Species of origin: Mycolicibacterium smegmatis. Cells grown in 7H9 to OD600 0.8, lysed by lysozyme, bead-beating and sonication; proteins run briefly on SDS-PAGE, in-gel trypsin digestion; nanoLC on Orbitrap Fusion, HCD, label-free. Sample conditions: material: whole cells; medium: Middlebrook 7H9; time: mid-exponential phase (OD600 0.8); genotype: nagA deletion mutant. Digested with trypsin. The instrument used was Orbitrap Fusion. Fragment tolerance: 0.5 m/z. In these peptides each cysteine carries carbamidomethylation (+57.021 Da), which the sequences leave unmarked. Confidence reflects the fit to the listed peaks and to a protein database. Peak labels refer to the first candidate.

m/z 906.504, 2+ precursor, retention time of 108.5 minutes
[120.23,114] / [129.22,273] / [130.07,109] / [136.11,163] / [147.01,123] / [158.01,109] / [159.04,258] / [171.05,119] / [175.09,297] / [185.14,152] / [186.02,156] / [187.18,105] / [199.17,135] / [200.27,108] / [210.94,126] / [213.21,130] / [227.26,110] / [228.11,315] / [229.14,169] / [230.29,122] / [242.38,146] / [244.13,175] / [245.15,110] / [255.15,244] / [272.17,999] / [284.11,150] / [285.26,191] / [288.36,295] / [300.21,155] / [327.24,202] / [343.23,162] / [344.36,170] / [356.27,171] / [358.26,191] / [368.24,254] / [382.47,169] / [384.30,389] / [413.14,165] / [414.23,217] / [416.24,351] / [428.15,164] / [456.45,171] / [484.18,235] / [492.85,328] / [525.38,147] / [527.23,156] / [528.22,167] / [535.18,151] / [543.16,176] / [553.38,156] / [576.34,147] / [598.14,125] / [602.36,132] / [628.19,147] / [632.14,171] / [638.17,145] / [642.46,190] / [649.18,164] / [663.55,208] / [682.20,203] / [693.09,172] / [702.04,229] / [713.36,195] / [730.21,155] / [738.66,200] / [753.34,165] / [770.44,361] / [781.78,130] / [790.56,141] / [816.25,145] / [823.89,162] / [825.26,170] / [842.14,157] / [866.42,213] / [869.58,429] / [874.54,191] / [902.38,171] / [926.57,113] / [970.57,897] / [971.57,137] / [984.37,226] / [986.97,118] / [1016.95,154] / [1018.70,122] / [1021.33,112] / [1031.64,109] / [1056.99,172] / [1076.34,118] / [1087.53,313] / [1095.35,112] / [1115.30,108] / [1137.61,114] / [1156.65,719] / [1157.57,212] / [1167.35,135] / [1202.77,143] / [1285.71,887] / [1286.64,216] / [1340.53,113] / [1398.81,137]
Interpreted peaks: 159.04 = immonium W | 175.09 = y1 | 228.11 = b3 | 414.23 = b5 | 416.24 = y3 | 527.23 = b6 | 642.46 = y5 | 770.44 = y6 | 869.58 = y7 | 970.57 = y8 | 971.57 = y8 isotope | 1156.65 = y9 | 1157.57 = y9 isotope | 1285.71 = y10 | 1286.64 = y10 isotope | 1398.81 = y11
Best hit: GGLADIEWTVQLLQLR
Est. probability: 99%
Modifications: none; Formula: C82H134N22O24; Backbone bonds with an ion: 10 of 15; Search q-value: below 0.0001; Protein: Bifunctional glutamine synthetase adenylyltransferase/adenylyl-removing enzyme (glnE, A0R082); Residues: 880-895; Protein's organism: Mycolicibacterium smegmatis; Order taken from the database: G1-L3, A4-D5, Q14-L15